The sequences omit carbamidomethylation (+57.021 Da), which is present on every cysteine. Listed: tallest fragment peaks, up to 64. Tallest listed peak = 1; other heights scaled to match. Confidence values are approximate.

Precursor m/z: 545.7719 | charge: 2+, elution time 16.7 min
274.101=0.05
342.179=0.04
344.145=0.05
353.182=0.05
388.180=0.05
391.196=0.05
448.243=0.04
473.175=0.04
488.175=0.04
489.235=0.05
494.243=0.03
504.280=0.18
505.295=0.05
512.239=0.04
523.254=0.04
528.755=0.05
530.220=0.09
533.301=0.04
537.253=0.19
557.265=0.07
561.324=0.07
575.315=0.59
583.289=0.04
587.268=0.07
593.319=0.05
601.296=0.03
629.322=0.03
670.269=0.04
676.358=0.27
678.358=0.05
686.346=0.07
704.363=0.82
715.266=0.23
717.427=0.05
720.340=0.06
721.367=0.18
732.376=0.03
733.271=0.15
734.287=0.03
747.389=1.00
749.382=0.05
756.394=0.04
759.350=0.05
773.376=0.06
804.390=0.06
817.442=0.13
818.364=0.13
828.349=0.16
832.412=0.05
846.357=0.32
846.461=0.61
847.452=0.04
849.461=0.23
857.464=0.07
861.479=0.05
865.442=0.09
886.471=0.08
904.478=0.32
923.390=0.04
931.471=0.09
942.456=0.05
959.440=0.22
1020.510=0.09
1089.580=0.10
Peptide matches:
1. ADSLEAIESR (99%)
Mods: none
Calculated mass: 1089.5302 Da
Bonds covered: 6 of 9
Explained peaks: 274.101 = b3; 391.196 = y3; 504.280 = y4; 537.253 = precursor-NH3 2+; 575.315 = y5; 587.268 = b6; 686.346 = y6-H2O; 704.363 = y6; 817.442 = y7; 886.471 = y8-H2O; 904.478 = y8

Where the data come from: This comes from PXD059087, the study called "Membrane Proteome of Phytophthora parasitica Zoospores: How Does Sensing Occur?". Origin (species): Phytophthora nicotianae. Experimental condition: material: zoospore flagella membrane fraction; time: zoospore stage; medium: V8 liquid medium, then 2% water agar for 7 days, zoospores released in water; extract: membrane-enriched (Mem-PER), SDS-PAGE gel band in-gel tryptic digest. Cleavage enzyme: trypsin. The instrument was timsTOF Pro.